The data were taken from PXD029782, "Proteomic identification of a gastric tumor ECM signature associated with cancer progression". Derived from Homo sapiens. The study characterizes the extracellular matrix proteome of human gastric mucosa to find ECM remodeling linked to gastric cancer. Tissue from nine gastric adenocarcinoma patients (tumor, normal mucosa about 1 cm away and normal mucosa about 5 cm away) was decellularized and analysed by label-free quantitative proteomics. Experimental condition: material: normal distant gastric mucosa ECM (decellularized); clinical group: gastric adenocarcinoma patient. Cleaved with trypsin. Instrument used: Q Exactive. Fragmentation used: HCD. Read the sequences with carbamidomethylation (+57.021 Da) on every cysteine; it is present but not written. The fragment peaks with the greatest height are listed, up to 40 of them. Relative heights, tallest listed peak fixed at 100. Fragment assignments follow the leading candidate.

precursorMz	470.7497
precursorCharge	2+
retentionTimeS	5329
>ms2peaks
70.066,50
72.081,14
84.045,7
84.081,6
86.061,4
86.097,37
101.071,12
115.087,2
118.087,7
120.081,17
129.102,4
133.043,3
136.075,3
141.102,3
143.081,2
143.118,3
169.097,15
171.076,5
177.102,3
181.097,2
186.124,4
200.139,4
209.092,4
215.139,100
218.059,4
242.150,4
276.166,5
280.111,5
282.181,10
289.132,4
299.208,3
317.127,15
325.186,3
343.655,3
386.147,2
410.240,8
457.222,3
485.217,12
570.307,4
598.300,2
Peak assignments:
* 118.087 = y1 +V
* 215.139 = y2 +P
* 218.059 = b2 +CG
* 317.127 = b3 +V
* 485.217 = b5 +PA
* 598.300 = b6 +I
* 325.186 = y3-H2O
* 133.043 = a1
* 289.132 = a3
* 457.222 = a5
* 570.307 = a6
* 141.102 = int. PA-CO
* 169.097 = int. PA
* 242.150 = int. IQ
* 282.181 = int. PAI
* 410.240 = int. PAIQ
* 70.066 = Imm-P
* 72.081 = Imm-V
* 84.045 = Imm-Q-NH3
* 86.097 = Imm-L/I
* 101.071 = Imm-Q
Top candidate: CGVPAIQPV
Confidence: 0.99
Other candidates: none
Modified residues: only the fixed ones
Monoisotopic mass: 939.4848 Da
Intensity explained: 80%
Precursor neutral mass: 939.485 Da
Peptide ends: one end was not made by the enzyme